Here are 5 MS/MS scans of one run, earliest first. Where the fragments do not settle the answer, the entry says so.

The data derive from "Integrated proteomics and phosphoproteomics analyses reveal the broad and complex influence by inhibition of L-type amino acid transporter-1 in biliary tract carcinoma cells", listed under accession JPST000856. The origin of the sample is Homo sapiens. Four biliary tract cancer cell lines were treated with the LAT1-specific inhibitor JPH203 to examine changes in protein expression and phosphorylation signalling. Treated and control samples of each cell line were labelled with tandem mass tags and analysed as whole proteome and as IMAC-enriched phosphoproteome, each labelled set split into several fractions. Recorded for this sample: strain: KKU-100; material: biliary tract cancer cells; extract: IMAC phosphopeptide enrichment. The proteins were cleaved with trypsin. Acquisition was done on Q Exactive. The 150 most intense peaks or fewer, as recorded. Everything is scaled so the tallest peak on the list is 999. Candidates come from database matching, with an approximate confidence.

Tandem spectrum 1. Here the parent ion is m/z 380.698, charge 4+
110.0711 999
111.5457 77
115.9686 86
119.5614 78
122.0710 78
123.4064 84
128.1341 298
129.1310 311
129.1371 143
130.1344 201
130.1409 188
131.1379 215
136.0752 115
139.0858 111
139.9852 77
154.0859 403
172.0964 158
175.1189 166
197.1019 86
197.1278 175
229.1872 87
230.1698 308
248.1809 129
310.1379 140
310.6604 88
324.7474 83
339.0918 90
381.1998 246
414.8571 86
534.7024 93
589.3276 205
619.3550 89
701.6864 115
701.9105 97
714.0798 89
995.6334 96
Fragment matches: -
Assignment: unknown

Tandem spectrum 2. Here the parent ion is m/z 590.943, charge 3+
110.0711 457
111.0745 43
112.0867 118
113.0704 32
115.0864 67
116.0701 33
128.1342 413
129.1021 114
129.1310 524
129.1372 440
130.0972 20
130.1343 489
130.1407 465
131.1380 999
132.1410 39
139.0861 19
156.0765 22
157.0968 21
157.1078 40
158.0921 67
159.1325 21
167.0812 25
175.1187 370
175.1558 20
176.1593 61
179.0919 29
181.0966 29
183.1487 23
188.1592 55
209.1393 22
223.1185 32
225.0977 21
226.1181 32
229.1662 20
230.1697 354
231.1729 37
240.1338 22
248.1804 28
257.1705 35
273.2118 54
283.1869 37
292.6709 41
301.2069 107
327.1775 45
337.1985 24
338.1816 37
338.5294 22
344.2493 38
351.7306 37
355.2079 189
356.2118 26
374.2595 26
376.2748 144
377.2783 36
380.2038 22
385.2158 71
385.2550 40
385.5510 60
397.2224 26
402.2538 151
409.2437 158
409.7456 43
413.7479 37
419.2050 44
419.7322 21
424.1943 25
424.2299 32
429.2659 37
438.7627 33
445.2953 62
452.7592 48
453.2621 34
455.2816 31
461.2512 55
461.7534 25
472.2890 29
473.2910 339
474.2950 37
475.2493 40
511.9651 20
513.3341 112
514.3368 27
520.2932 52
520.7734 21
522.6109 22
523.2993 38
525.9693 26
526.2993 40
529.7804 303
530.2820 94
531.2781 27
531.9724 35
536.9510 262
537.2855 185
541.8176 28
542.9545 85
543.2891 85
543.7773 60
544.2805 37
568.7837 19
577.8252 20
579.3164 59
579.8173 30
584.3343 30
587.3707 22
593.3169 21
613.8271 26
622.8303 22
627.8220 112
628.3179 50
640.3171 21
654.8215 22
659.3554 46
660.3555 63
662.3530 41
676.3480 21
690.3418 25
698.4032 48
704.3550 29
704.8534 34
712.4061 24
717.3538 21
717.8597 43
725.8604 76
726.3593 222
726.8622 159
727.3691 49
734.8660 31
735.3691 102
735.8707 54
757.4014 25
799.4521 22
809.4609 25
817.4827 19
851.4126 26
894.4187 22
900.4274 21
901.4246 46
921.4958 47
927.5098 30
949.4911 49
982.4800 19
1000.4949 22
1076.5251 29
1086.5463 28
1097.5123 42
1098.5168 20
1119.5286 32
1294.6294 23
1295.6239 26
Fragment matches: -
Assignment: no confident match

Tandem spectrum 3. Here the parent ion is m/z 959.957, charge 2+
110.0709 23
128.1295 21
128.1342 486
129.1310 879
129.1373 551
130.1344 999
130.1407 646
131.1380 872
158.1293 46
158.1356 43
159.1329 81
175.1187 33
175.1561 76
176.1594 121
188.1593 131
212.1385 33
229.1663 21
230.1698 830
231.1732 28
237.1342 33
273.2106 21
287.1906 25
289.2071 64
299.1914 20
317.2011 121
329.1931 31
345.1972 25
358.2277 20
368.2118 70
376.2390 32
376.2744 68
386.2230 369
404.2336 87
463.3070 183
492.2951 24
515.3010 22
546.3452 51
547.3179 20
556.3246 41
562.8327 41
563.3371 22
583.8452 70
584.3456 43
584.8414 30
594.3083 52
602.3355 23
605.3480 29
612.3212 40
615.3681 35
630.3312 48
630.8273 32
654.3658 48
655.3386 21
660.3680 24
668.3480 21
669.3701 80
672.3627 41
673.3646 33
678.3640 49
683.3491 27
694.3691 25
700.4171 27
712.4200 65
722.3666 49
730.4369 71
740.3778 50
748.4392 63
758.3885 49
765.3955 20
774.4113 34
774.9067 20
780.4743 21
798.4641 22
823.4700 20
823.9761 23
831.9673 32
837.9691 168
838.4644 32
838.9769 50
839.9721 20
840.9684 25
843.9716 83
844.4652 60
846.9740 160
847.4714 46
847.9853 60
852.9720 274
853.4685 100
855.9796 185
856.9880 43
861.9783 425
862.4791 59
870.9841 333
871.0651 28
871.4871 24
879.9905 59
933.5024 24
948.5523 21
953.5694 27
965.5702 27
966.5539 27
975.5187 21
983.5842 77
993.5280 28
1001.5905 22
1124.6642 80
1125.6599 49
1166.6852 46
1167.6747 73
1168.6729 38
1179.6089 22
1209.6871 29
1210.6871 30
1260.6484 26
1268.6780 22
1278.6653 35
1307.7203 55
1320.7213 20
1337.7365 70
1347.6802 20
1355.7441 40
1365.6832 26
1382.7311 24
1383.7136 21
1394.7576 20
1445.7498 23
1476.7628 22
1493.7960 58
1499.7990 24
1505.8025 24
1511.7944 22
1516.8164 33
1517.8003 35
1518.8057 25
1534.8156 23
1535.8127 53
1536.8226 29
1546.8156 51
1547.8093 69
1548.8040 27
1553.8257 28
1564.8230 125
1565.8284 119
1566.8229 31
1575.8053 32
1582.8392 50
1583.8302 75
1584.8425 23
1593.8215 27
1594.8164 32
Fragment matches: 128.1295 tag reporter, 128.1342 tag reporter, 129.1310 tag reporter, 129.1373 tag reporter, 130.1344 tag reporter, 130.1407 tag reporter, 131.1380 tag reporter, 230.1698 cleaved tag, 231.1732 cleaved tag M+1, 289.2071 a1+, 317.2011 b1+, 376.2744 y1+, 386.2230 b2-H3PO4+, 463.3070 y2+, 492.2951 y7-H3PO4++, 546.3452 y3-H3PO4+, 556.3246 y8-H3PO4++, 612.3212 b4-H3PO4+, 669.3701 y10-H3PO4++, 730.4369 y5-H3PO4+, 740.3778 b5-H3PO4+, 983.5842 y7-H3PO4+, 993.5280 b7-H3PO4+, 1337.7365 y10-H3PO4+
Assignment: [+229.1629]-SS[+79.9663]PEQPRPST[+79.9663]SK[+229.1629] (80%); else [+229.1629]-SS[+79.9663]PEQPRPS[+79.9663]TSK[+229.1629] (15%)

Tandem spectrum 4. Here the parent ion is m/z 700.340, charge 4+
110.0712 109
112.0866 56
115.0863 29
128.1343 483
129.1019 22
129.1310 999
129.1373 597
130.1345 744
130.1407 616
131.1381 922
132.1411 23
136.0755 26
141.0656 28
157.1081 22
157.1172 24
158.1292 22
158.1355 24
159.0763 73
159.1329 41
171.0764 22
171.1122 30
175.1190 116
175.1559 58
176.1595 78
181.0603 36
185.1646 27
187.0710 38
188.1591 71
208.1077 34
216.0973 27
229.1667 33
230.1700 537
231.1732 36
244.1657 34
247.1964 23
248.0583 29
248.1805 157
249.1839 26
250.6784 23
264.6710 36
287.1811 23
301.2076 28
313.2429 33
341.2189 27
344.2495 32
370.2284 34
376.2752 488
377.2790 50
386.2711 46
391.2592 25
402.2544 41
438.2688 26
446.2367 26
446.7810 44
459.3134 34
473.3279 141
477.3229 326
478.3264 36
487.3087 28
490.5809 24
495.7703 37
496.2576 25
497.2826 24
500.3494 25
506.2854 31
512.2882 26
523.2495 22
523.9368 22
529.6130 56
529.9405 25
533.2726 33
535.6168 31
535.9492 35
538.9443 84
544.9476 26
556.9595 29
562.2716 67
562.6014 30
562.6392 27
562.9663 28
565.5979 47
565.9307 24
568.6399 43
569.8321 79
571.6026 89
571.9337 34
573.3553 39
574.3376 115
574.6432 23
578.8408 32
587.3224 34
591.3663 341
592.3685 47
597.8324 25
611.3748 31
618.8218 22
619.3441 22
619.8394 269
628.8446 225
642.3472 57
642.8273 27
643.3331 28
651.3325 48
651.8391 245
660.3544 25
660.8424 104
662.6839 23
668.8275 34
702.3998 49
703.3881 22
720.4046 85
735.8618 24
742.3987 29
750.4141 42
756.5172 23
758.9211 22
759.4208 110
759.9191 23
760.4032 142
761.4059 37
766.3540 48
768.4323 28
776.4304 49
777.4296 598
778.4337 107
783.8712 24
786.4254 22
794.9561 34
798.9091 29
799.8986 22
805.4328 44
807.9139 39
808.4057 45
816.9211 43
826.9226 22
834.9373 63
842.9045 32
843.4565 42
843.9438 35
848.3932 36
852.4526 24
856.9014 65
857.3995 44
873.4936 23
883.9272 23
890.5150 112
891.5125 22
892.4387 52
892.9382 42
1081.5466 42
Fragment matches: -
Assignment: not identified

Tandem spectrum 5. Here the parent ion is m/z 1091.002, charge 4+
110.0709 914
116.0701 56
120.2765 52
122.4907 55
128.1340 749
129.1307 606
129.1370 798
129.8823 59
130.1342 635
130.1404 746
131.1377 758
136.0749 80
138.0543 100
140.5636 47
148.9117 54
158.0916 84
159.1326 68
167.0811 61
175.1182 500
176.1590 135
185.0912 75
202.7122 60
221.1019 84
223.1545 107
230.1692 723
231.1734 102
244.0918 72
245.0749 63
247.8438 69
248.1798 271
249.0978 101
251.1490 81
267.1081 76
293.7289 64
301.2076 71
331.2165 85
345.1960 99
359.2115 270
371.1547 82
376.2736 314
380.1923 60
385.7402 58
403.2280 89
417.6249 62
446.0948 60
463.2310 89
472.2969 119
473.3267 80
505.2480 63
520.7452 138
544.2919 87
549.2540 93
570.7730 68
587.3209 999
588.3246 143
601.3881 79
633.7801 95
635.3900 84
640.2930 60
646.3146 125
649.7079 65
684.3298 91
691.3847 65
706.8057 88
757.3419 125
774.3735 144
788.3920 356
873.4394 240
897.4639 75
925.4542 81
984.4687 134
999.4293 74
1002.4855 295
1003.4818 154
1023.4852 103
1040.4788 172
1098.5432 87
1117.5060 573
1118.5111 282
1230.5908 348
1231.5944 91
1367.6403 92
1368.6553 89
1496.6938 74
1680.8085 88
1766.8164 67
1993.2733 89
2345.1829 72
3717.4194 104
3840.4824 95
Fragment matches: -
Assignment: unidentified